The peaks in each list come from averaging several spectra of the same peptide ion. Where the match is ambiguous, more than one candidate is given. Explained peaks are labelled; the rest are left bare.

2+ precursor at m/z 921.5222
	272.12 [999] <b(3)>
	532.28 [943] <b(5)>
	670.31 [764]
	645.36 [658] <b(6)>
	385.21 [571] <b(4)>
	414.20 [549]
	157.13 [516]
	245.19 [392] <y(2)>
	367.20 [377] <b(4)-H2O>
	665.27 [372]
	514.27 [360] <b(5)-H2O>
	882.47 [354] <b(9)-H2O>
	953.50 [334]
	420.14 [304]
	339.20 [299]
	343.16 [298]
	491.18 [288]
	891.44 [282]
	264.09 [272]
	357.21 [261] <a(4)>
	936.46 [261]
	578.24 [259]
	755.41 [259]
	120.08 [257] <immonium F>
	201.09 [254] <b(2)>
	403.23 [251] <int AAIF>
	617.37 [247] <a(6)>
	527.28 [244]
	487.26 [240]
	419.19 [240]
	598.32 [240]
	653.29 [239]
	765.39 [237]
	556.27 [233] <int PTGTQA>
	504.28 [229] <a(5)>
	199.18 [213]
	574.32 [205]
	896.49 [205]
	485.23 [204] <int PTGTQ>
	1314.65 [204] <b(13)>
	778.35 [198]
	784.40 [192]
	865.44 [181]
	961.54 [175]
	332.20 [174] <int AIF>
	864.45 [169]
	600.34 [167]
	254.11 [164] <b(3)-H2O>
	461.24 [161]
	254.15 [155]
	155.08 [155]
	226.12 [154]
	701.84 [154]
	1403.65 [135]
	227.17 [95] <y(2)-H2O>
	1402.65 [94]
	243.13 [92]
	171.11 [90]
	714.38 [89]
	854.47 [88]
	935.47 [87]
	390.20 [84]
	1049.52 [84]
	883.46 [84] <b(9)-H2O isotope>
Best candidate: EAAIFLPTGTQANLVALL (fairly high)
Taxon: Escherichia coli

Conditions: Organism: Escherichia coli. Note that fragmentation was by HCD.